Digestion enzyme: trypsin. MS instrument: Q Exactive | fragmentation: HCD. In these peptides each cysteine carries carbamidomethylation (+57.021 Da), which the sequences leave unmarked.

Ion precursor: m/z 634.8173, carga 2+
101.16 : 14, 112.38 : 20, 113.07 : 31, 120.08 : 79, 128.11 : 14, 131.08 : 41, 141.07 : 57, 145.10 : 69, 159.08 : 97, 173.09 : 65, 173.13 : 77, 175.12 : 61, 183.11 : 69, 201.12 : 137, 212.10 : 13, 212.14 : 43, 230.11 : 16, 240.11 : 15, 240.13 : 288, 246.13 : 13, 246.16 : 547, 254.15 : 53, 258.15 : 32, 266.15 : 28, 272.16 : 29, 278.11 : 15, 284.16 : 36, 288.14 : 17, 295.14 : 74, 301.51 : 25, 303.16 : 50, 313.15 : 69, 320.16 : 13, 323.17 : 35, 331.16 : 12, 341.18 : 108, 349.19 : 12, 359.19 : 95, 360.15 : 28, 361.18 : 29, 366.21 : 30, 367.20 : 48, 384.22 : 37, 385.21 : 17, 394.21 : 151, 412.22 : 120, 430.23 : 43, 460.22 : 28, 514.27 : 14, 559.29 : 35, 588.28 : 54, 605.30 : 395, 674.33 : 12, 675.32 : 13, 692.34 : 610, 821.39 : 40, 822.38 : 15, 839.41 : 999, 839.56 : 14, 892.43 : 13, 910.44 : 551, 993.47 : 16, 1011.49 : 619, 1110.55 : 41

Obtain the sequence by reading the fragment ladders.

For precursor m/z 634.8173 and charge 2+: neutral mass 1267.620 Da.

y series read C-terminus first; origin at water plus a proton (19.018):
y1 175.12: +156.10 = R
y2 246.16: +71.04 = A
y3 361.18: +115.02 = D
y5 605.30: +244.12 = a gap that fits F + P, or L/I + M (order open)
y6 692.34: +87.04 = S
y7 839.41: +147.07 = F
y8 910.44: +71.03 = A
y9 1011.49: +101.05 = T
y10 1110.55: +99.06 = V
Subtract the last y ion from the whole peptide (MH+): 158.08 = a gap that fits A + S, or G + T (order open)

b series, read from the N-terminus, starting from a proton (1.007):
b2 159.08: +158.07 = a gap that fits A + S, or G + T (order open)
b3 258.15: +99.07 = V
b4 359.19: +101.04 = T
b5 430.23: +71.04 = A

That gives <158.07>VTAFS<244.12>DAR; these steps do not settle the rest.

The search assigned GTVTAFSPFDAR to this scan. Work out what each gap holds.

GT weighs 158.069, for the gap of 158.07.
PF weighs 244.121, for the gap of 244.12.
Peptide mass: 1267.620 Da (calculated).

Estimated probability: 99%
Ion assignments:
m/z 120.08: imm. F
m/z 131.08: a2
m/z 141.07: b2-H2O
m/z 145.10: internal TA-CO
m/z 159.08: b2
m/z 173.09: internal TA
m/z 173.13: internal TV-CO
m/z 175.12: y1
m/z 183.11: internal TV-H2O
m/z 201.12: internal TV
m/z 240.13: b3-H2O
m/z 246.16: y2
m/z 254.15: internal VTA-H2O
m/z 258.15: b3
m/z 272.16: internal VTA
m/z 320.16: internal TAF
m/z 341.18: b4-H2O
m/z 359.19: b4
m/z 360.15: internal PFD
m/z 361.18: y3
m/z 412.22: b5-H2O
m/z 430.23: b5
m/z 559.29: b6-H2O
m/z 588.28: y5-NH3
m/z 605.30: y5
m/z 674.33: y6-H2O
m/z 692.34: y6
m/z 821.39: y7-H2O
m/z 822.38: y7-NH3
m/z 839.41: y7
m/z 892.43: y8-H2O
m/z 910.44: y8
m/z 993.47: y9-H2O
m/z 1011.49: y9
m/z 1110.55: y10